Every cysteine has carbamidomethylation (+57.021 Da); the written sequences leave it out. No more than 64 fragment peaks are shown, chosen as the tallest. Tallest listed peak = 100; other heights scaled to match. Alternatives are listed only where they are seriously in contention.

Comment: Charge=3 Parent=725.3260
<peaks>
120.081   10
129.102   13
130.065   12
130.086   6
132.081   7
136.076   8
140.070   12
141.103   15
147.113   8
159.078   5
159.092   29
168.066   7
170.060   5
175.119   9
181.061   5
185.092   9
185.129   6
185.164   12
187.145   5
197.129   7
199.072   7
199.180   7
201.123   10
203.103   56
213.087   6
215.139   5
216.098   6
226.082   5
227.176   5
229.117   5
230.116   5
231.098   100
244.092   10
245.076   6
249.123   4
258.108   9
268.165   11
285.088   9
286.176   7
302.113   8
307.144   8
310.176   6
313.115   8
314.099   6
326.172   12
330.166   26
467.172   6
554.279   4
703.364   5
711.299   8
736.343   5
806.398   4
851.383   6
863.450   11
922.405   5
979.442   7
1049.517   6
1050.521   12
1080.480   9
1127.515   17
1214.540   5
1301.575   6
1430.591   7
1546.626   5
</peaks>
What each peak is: b2 (231.098) | a2 (203.103) | immonium W (159.092) | b3 (330.166) | y8 (1127.515) | y1-18 (129.102) | immonium F (120.081) | internal EV-28 (201.123) | internal SP (185.092) | y2 (307.144) | internal WD (302.113) | y1 (147.113) | y5 (711.299) | immonium Y (136.076) | y1-17 (130.086) | y3 (467.172) | y10 (1301.575) | b2-18 (213.087) | internal DE (245.076) | internal EV (229.117) | y9 (1214.540)
Candidates:
* TEVIWDESSPYRPFCCK, probability 99%
Share of listed intensity explained: 53%
Protein: DNA gyrase inhibitor YacG (yacG, B4F0Z6)
Protein positions: 14-30
Species: Proteus mirabilis

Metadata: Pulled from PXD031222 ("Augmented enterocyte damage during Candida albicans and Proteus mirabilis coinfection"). The study's record names Candida albicans and Proteus mirabilis HI4320. Conditions of this sample: strain: HI4320; medium: KBM cell culture medium; treatment: none (unconditioned medium); time: 5 h. Proteolysis was carried out with trypsin. Instrument | Q Exactive HF.